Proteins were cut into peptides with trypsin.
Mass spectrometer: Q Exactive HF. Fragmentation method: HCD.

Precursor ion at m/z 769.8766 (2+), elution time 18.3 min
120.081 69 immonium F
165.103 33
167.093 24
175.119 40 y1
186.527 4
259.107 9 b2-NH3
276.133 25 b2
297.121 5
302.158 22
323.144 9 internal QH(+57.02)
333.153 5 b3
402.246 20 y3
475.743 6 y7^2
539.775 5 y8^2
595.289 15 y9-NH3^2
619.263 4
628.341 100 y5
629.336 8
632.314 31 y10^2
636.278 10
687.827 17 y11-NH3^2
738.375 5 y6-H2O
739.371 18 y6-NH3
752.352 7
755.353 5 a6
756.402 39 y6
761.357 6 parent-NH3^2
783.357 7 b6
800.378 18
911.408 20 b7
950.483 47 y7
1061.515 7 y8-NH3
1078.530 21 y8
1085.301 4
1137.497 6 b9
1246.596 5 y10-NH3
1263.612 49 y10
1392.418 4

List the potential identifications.
FQGQQH(+57.02)QPEQVR (strong, 90%)

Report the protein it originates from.
2S seed storage protein 4 (AT2S4, P15460), residues 123 to 134; it is shared, with other genes numbering 1.